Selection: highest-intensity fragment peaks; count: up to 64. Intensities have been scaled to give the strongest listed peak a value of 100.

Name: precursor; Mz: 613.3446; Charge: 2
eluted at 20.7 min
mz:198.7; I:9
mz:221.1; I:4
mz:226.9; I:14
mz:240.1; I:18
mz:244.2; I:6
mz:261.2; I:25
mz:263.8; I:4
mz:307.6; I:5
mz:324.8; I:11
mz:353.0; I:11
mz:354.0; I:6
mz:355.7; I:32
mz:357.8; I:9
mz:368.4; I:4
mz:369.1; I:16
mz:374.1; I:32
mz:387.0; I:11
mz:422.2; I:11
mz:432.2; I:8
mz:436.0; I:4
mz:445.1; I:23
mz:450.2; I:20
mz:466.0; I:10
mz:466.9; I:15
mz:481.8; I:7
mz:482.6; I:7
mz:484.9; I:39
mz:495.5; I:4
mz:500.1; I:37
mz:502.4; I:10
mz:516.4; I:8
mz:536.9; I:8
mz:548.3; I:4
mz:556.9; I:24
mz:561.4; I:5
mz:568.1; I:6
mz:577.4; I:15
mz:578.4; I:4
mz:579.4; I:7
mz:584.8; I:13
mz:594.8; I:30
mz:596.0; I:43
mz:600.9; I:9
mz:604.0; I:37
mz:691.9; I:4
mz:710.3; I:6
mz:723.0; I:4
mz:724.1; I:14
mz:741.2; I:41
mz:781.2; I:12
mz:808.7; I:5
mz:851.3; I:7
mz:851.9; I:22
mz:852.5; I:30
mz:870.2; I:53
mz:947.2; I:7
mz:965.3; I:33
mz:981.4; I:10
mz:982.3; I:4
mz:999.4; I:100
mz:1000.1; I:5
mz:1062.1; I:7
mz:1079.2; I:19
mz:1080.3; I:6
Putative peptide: LLEEQPAALNK
Confidence: secure
Could also be: n/a
Error: +2.6 ppm
Bond coverage: 9 of 10
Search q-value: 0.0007
Protein match: SNF2 family DNA or RNA helicase (C8U37_10916, A0A2T5IKA2)
Measured neutral mass: 1224.675 Da
Order not fixed by the main ion series: Q5-P6
Peak labels:
mz,ion
374.1,y3
445.1,y4
741.2,y7
870.2,y8
999.4,y9
500.1,y9^2
556.9,y10^2
226.9,b2
484.9,b4
710.3,b6
781.2,b7
965.3,b9
1079.2,b10
724.1,y7-NH3
466.9,b4-H2O
947.2,b9-H2O
604.0,precursor-H2O^2
1080.3,b10 isotope

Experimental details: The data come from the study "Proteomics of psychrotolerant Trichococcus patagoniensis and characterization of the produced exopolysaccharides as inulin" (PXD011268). In terms of species, the sample is from Trichococcus patagoniensis. Sample details: strain: DSM 18806T; material: cells; treatment: growth at 30 °C; extract: French press lysate, in-gel tryptic digest; fraction: gel slice d. Protease: trypsin. Acquisition details: instrument LTQ Orbitrap, fragmentation CID. Low-resolution MS/MS; allow 0.5 m/z on fragment masses.